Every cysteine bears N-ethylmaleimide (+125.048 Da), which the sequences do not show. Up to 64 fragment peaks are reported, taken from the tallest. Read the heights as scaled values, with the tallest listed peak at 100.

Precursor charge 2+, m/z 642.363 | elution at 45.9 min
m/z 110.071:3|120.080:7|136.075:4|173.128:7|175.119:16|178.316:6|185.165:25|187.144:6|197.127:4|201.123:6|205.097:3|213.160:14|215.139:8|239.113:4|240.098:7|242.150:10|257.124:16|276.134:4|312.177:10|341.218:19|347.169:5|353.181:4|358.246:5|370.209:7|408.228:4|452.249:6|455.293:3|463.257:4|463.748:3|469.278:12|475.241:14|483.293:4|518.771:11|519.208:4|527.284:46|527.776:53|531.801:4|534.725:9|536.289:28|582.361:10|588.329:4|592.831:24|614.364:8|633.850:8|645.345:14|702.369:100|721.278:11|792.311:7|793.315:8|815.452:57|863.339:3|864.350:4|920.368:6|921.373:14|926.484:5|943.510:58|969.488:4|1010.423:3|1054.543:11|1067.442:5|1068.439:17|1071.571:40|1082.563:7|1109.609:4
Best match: VLQQLGGLYHR
Certainty: confident, 99%
Formula: C58H94N18O15
Calculated monoisotopic mass: 1282.7146 Da
Explained intensity: 70%
Bonds covered: 10 of 10
Measured neutral mass: 1282.711 Da
Residues whose order the peaks leave open: none
Peak identities:
m/z 110.071:3 immonium H|120.080:7 unknown|136.075:4 immonium Y|173.128:7 unknown|175.119:16 y1|178.316:6 unknown|185.165:25 a2|187.144:6 unknown|197.127:4 unknown|201.123:6 unknown|205.097:3 unknown|213.160:14 b2|215.139:8 unknown|239.113:4 unknown|240.098:7 unknown|242.150:10 int. LQ|257.124:16 int. QQ|276.134:4 unknown|312.177:10 y2|341.218:19 b3|347.169:5 unknown|353.181:4 unknown|358.246:5 unknown|370.209:7 int. LQQ|408.228:4 y7^2+|452.249:6 b4-17|455.293:3 unknown|463.257:4 unknown|463.748:3 y8-17^2+|469.278:12 b4|475.241:14 y3|483.293:4 int. LQQL|518.771:11 unknown|519.208:4 unknown|527.284:46 unknown|527.776:53 y9-17^2+|531.801:4 unknown|534.725:9 unknown|536.289:28 y9^2+|582.361:10 b5|588.329:4 y4|592.831:24 y10^2+|614.364:8 unknown|633.850:8 prec-17^2+|645.345:14 y5|702.369:100 y6|721.278:11 unknown|792.311:7 unknown|793.315:8 unknown|815.452:57 y7|863.339:3 unknown|864.350:4 unknown|920.368:6 unknown|921.373:14 unknown|926.484:5 y8-17|943.510:58 y8|969.488:4 unknown|1010.423:3 unknown|1054.543:11 y9-17|1067.442:5 unknown|1068.439:17 unknown|1071.571:40 y9|1082.563:7 unknown|1109.609:4 b10
Looks chimeric with: ITFGAASDGDGDR, 2+, precursor 641.29. Ions: b2 at 215.139 | y3 at 347.169 | y7 at 721.278 | y8 at 792.311 | y10 at 920.368 | y11 at 1067.442

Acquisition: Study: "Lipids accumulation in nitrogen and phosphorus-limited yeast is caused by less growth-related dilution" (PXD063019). The study's record names Yarrowia lipolytica and Rhodotorula toruloides. Proteins were proteolysed with trypsin. The technique used to fragment the peptides was HCD.